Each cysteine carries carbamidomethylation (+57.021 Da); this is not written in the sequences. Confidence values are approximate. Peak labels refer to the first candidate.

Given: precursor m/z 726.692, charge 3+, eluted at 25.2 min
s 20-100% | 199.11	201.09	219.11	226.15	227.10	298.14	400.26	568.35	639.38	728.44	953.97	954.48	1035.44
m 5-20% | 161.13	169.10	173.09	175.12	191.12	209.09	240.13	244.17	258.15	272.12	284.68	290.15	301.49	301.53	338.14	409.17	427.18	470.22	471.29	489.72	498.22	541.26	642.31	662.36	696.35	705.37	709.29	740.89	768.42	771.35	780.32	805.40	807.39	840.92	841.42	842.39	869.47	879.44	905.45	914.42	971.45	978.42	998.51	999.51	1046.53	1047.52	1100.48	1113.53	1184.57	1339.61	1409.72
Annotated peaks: none
Sequence: no reliable match
Observed mass: 2177.054 Da

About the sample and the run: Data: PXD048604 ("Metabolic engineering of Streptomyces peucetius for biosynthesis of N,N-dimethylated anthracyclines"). The sample is from Streptomyces peucetius subsp. caesius. Digestion protease: trypsin. Mass spectrometer: Q Exactive HF. Fragmentation method: HCD.